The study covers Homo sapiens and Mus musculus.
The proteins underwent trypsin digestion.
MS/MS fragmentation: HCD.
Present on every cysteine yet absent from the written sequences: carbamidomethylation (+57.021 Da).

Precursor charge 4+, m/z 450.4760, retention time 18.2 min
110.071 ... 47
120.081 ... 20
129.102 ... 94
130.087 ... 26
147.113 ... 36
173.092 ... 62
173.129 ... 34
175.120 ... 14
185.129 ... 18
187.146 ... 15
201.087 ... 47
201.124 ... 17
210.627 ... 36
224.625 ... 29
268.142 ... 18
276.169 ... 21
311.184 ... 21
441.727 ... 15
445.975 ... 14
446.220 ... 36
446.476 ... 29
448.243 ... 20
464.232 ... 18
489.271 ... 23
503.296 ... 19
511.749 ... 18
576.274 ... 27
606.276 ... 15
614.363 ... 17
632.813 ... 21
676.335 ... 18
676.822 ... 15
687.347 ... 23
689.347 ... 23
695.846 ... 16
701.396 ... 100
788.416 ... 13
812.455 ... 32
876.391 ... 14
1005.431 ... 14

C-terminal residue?
Lysine (K).

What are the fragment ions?
y1: 147.113
y8 2+: 511.749
y9 2+: 576.274
y10 2+: 632.813
y11 2+: 676.335
b3: 311.184
b4: 448.243
b4 2+: 224.625
b5 2+: 268.142
b12 2+: 695.846
b12 3+: 464.232
y1-H2O: 129.102
y1-NH3: 130.087
precursor-H2O 4+: 445.975
precursor-NH3 4+: 446.220
immonium H: 110.071
immonium F: 120.081
precursor-NH3 4+ isotope: 446.476

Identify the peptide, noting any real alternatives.
RPGHSLEAEREQFDK (99%)